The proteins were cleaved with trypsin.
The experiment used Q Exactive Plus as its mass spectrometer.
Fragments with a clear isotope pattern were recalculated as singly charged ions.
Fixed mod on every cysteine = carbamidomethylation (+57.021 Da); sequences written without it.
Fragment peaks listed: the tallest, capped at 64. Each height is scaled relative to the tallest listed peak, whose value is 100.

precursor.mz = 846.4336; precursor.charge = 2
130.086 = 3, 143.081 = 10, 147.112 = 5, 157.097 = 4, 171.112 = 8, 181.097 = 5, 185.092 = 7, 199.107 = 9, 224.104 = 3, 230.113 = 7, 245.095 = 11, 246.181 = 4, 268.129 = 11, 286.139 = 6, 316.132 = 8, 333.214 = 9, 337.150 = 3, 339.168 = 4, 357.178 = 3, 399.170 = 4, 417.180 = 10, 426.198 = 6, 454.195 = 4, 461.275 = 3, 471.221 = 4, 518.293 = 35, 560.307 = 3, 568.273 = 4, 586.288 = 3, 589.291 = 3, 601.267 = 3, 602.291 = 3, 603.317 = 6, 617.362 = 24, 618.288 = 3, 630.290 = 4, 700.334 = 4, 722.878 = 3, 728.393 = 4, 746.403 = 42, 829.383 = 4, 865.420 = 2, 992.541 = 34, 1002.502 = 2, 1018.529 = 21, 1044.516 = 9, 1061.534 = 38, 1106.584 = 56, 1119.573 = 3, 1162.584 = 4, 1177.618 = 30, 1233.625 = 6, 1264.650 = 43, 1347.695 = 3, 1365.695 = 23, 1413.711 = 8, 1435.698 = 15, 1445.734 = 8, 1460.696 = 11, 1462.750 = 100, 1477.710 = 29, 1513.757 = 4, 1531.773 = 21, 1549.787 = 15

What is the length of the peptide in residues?
Length: 17 residues.

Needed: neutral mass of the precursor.
Taking the proton mass 1.00728 off the m/z and then multiplying by 2 gives 1690.853 Da.

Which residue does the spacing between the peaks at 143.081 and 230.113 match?
The peaks are 87.032 apart, matching serine (S) with residue mass 87.032.

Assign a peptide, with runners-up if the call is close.
AASPTSANFVEVGQSVK
Estimated confidence: near certain

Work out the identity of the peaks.
130.086 is y1-NH3 | 143.081 is b2 | 147.112 is y1 | 157.097 is internal-VG | 171.112 is internal-PT-CO | 181.097 is internal-PT-H2O | 185.092 is internal-SP | 199.107 is internal-PT | 230.113 is b3 | 246.181 is y2 | 268.129 is internal-SPT-H2O | 286.139 is internal-SPT | 333.214 is y3 | 357.178 is internal-ASPT | 461.275 is y4 | 471.221 is internal-PTSAN | 518.293 is y5 | 568.273 is b7-H2O | 586.288 is b7 | 617.362 is y6 | 618.288 is internal-PTSANF | 700.334 is b8 | 722.878 is y14-H2O++ | 728.393 is y7-H2O | 746.403 is y7 | 829.383 is b9-H2O | 992.541 is y9 | 1106.584 is y10 | 1177.618 is y11 | 1264.650 is y12 | 1347.695 is y13-H2O | 1365.695 is y13 | 1445.734 is y14-NH3 | 1462.750 is y14 | 1531.773 is y15-H2O | 1549.787 is y15

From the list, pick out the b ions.
b2, b3, b7 and b8.

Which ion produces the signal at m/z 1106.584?
Peak m/z 1106.584 -> y10: the last 10 residues (NFVEVGQSVK), charge 1+.

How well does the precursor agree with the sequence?
The calculated m/z comes out at 846.4336, for an error of 0.0 ppm.